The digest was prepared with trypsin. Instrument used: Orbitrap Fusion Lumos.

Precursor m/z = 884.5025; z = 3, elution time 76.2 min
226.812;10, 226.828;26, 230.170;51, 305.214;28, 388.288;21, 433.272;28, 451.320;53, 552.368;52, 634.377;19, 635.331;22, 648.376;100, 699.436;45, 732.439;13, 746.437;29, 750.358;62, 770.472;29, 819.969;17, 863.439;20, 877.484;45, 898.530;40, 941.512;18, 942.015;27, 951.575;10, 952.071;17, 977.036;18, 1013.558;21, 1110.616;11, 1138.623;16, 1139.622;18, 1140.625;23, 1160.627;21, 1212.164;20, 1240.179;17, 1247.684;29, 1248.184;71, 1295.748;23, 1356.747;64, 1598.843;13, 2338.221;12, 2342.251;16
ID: (+304.21)-QSDDLK(+304.21)PVFDQAFTK(+304.21) (firm, 99%)
Mods: a TMTpro tag on the N-terminus, a TMTpro tag on K6 and a TMTpro tag on K15
Calculated mass: 2650.4788 Da
Share of listed intensity explained: 67%
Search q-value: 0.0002
Neutral mass: 2650.486 Da
Interpreted peaks: 451.320 is y1, 552.368 is y2, 699.436 is y3, 770.472 is y4, 898.530 is y5, 1013.558 is y6, 1160.627 is y7, 1356.747 is y9, 951.575 is y11++, 433.272 is b1, 635.331 is b3, 750.358 is b4, 863.439 is b5, 1295.748 is b6, 648.376 is b6++, 746.437 is b8++, 819.969 is b9++, 877.484 is b10++, 941.512 is b11++, 977.036 is b12++, 305.214 is tag ion, 942.015 is b11++ isotope, 952.071 is y11++ isotope